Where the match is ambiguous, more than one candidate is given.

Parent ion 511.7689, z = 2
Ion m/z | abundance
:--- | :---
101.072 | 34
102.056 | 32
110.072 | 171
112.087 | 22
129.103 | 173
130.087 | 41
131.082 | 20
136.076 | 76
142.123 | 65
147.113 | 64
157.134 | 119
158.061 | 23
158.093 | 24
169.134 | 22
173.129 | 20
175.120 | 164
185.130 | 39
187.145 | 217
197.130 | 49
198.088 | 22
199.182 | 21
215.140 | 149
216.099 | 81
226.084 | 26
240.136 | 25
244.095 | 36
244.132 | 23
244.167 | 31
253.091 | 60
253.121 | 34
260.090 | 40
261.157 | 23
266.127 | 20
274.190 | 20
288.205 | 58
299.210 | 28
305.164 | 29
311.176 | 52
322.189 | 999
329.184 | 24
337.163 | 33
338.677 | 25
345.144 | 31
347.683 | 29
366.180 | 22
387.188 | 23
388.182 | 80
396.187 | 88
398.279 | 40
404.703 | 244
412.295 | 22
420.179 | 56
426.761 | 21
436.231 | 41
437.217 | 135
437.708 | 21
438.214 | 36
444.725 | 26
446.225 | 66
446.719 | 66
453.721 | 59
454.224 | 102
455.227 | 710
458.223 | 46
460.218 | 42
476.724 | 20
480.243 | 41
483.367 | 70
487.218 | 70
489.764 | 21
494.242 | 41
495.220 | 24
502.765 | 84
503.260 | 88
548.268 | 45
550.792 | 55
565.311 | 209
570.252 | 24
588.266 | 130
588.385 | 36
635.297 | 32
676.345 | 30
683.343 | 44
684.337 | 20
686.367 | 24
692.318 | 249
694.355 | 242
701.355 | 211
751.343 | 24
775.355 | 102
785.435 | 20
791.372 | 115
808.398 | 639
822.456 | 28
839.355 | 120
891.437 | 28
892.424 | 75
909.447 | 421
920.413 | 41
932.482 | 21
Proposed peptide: ITNEKDFR
How sure: 99%
Chemical formula: C44H71N13O15 | Theoretical neutral mass: 1021.5193 Da | Bond coverage: 7 of 7 | Protein's organism: Methanococcus maripaludis | Residues the ladder does not order: none
Identified fragments:
imm(E)	102.056
imm(R-17)	112.087
y1-17	158.093
y1	175.120
a2	187.145
b2-18	197.130
internal-TN-18	198.088
b2	215.140
internal-TN	216.099
internal-NE-18	226.084
internal-NE	244.095
internal-KD	244.132
y2-17	305.164
b3-18	311.176
y2	322.189
b3	329.184
y5-18(2+)	338.677
internal-TNE	345.144
y5(2+)	347.683
y6-17(2+)	396.187
y6(2+)	404.703
y3	437.217
y7-18(2+)	446.225
y7(2+)	455.227
b4	458.223
internal-NEKD	487.218
p-18(2+)	502.765
p-17(2+)	503.260
y4	565.311
y5-18	676.345
b6-18	683.343
y5	694.355
b6	701.355
y6-17	791.372
y6	808.398
y7-18	891.437
y7-17	892.424
y7	909.447
Likely also present: AGHAVPANDDTAKLR (3+), giving b3 266.127, y2 288.205, b4 337.163, b5 436.231, y5 588.385, y8 932.482

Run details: Organisms in this study: Nitratidesulfovibrio vulgaris str. Hildenborough and Methanococcus maripaludis S2. Conditions of this sample: material: whole cells; medium: CCMA medium, anaerobic, 37 °C; time: stationary phase. enzyme=trypsin. Fragmentation by HCD; spectra measured on Orbitrap Exploris 480.